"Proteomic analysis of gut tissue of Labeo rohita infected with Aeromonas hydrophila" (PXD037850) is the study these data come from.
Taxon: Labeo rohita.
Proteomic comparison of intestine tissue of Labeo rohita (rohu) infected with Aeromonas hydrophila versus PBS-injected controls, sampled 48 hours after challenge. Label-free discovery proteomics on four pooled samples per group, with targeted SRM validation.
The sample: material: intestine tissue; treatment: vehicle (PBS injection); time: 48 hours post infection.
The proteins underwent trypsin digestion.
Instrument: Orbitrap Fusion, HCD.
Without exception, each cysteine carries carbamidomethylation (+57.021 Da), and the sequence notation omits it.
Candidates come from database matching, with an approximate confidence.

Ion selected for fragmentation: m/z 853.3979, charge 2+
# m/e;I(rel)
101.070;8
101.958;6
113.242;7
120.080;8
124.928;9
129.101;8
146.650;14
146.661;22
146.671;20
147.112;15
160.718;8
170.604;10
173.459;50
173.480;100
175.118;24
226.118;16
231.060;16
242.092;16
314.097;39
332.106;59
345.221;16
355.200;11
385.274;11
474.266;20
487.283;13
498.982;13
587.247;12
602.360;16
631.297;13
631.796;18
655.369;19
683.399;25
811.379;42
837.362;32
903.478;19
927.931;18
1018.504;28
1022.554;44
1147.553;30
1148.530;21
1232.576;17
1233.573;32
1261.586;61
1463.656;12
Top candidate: DDTINEDSDVKEAVR, 99%
Elemental formula: C68H112N20O31
Theoretical neutral mass: 1704.7802 Da
Mass error: +0.6 ppm
Intensity explained: 36%
Bond coverage: 10 of 14
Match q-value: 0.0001
Species: Labeo rohita
Measured neutral mass: 1704.781 Da
Assignments: [(175.118, "y_1"), (231.060, "b_2"), (314.097, "b_3-H2O"), (332.106, "b_3"), (345.221, "y_3"), (474.266, "y_4"), (602.360, "y_5"), (631.297, "y_11++"), (631.796, "y_11++ iso1"), (903.478, "y_8"), (1018.504, "y_9"), (1147.553, "y_10"), (1261.586, "y_11")]